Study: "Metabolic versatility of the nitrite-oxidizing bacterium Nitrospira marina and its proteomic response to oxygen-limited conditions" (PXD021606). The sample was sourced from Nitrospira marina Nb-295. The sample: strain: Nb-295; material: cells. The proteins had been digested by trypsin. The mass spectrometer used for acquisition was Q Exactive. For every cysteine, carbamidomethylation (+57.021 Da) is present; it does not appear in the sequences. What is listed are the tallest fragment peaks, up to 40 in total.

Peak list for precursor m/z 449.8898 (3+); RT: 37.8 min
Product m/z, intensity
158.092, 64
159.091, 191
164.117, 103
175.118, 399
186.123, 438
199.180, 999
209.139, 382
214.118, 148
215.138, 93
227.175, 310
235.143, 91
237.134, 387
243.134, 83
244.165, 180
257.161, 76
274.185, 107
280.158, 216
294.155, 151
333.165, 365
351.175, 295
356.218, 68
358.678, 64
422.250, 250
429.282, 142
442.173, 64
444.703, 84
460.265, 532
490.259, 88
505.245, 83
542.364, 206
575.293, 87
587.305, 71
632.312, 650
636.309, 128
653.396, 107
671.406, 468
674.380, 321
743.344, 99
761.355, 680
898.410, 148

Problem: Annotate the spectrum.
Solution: y1+ = 175.118, y2+ = 274.185, y3+ = 460.265, y4+ = 575.293, y5+ = 632.312, y6+ = 761.355, y7+ = 898.410, b2+ = 237.134, b3+ = 351.175, b5+ = 587.305, b5++ = 294.155, b6++ = 358.678, b8++ = 444.703, y1-NH3+ = 158.092, y2-NH3+ = 257.161, y6-H2O+ = 743.344, b3-H2O+ = 333.165, a2+ = 209.139, int. VN-CO = 186.123, int. VN = 214.118, imm(W) = 159.091

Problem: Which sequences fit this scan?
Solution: HVNVHEGDWVR [99%]

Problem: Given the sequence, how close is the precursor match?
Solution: Computed m/z 449.8899, giving -0.3 ppm error.

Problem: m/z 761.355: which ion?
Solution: What appears at m/z 761.355 is y6+, namely the last 6 residues (EGDWVR), charge 1+.

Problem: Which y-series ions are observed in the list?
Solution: y1, y2, y3, y4, y5, y6 and y7.